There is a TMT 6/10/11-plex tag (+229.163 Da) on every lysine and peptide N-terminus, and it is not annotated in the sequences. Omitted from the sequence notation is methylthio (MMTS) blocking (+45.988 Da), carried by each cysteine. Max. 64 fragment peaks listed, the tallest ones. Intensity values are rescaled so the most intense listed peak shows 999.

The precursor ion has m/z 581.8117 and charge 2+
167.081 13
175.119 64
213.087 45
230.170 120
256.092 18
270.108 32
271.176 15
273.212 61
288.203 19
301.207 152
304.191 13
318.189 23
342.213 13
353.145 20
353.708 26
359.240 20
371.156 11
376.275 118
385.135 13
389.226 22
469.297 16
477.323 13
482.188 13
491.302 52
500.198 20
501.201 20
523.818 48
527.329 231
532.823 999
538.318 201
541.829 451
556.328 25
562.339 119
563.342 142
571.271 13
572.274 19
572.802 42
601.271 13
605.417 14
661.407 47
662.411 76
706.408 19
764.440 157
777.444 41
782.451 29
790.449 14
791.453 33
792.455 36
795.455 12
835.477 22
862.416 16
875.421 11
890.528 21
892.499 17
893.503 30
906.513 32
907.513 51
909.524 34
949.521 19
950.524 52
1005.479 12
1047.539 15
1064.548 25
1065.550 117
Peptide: APAS(+79.97)PAAIR (secure)
Mods: phosphorylation on S4
Formula: C45[13C]4H85N13[15N]O16P
Theoretical neutral mass: 1161.6110 Da
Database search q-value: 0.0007
Measured neutral mass: 1161.609 Da
Stretches of unproven order: P2-A3, P5-A6
Interpreted peaks:
m/z 175.12: y1
m/z 230.17: intact tag
m/z 271.18: y2-NH3
m/z 273.21: a1
m/z 288.20: y2
m/z 301.21: b1
m/z 342.21: y3-NH3
m/z 359.24: y3
m/z 469.30: b3
m/z 527.33: y5
m/z 532.82: parent-H3PO4++
m/z 538.32: b4-H3PO4
m/z 572.80: parent-H2O++
m/z 706.41: b6-H3PO4
m/z 764.44: y8-H3PO4
m/z 777.44: b7-H3PO4
m/z 862.42: y8
m/z 875.42: b7
m/z 890.53: b8-H3PO4

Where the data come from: Sample species: Mus musculus. Recorded for this sample: strain: C57BL/6J; material: quadriceps muscle; extract: TiO2 phosphopeptide enrichment (acetyl-lysine flow-through); sex: female; mixed groups: young, aged, aged + Corylin, pooled reference. The proteins had been digested by trypsin. The peptides were measured on Orbitrap Fusion Lumos.